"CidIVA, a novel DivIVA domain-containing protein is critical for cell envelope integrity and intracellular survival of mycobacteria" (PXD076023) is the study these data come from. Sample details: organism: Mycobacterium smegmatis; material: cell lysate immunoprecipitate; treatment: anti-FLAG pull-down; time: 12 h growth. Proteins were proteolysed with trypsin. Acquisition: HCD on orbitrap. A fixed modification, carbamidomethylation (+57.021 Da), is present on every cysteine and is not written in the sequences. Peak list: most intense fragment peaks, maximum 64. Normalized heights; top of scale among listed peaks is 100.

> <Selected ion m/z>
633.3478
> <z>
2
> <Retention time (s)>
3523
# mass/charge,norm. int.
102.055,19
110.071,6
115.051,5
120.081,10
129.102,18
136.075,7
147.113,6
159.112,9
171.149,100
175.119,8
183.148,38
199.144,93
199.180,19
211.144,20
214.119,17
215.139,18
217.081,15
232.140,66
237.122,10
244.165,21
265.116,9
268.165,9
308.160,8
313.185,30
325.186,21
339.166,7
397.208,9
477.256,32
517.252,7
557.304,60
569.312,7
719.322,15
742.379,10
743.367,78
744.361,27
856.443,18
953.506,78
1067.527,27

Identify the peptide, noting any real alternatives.
VVNPLGQ(+0.98)PIDGR
Match confidence: 98%
Other candidates: nothing close

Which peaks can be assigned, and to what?
- 175.12: y1
- 232.14: y2
- 557.30: y5
- 743.37: y7
- 856.44: y8
- 953.51: y9
- 477.26: y9++
- 199.14: b2
- 313.19: b3
- 171.15: a2
- 183.15: int. PL-CO
- 211.14: int. PL
- 214.12: int. VN
- 268.17: int. PLG
- 325.19: int. NPL
- 397.21: int. PLGQ(+0.98)

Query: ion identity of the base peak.
At m/z 171.149: a2, corresponding to the first 2 residues (VV), charge 1+, minus CO.

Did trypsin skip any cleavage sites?
Count: 0.